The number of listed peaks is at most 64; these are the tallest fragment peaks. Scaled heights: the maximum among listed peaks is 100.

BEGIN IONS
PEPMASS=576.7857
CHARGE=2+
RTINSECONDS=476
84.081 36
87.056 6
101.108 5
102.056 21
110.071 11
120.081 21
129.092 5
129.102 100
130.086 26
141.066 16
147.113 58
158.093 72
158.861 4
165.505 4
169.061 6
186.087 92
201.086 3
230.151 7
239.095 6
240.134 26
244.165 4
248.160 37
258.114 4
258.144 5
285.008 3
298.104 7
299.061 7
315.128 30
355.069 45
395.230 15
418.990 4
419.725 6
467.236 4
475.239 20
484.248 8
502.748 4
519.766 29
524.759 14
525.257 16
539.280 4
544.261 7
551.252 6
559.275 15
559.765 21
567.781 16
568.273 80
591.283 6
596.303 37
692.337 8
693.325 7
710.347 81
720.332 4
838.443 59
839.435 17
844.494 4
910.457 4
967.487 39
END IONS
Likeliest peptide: NAEKNGGSFTK (99%)
Modified residues: none
Chemical formula: C48H77N15O18
Precursor mass error: -0.2 ppm
Share of listed intensity explained: 80%
Cleavages seen: 9 of 10
Fragment ions: Imm-K-NH3 = 84.081 | a1 = 87.056 | Imm-K = 101.108 | Imm-E = 102.056 | Imm-F = 120.081 | y1-H2O = 129.102 | y1-NH3 = 130.086 | y1 = 147.113 | a2 = 158.093 | b2-NH3 = 169.061 | b2 = 186.087 | int(AE) = 201.086 | y2-H2O = 230.151 | int(EK-H2O) = 240.134 | y2 = 248.160 | int(EK) = 258.144 | b3-NH3 = 298.104 | b3 = 315.128 | y3 = 395.230 | y8 2+ = 419.725 | y9-H2O 2+ = 475.239 | y9 2+ = 484.248 | y10 2+ = 519.766 | y5 = 539.280 | p-H2O 2+ = 567.781 | p-NH3 2+ = 568.273 | y6 = 596.303 | y7-H2O = 692.337 | y7-NH3 = 693.325 | y7 = 710.347 | y8 = 838.443 | y9 = 967.487

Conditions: Protease for the digest: trypsin.